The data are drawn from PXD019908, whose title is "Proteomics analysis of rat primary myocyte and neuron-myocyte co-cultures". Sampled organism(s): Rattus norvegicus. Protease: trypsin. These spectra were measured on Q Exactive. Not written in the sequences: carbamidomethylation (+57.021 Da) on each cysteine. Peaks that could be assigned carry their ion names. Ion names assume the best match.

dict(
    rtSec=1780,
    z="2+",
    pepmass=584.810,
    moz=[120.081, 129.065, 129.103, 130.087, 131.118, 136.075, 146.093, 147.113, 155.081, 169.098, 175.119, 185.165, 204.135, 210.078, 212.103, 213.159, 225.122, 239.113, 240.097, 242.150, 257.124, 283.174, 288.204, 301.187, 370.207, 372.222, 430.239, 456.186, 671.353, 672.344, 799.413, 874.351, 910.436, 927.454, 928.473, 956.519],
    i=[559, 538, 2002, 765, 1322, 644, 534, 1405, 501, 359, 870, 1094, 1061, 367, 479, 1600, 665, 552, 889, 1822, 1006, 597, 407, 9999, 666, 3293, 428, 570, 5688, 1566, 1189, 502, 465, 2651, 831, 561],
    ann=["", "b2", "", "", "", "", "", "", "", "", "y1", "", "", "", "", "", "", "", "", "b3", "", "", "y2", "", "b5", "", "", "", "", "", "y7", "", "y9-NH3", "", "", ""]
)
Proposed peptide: GALAGPMDPALR
How sure: 85%
Modifications: none
Chemical formula: C50H85N15O15S
Calculated mass: 1167.6070 Da
Share of listed intensity explained: 12%
Bonds covered: 5 of 11
From protein: Histone deacetylase (Hdac5, A0A8I6G4R8)
Species: Rattus norvegicus
Observed mass: 1167.605 Da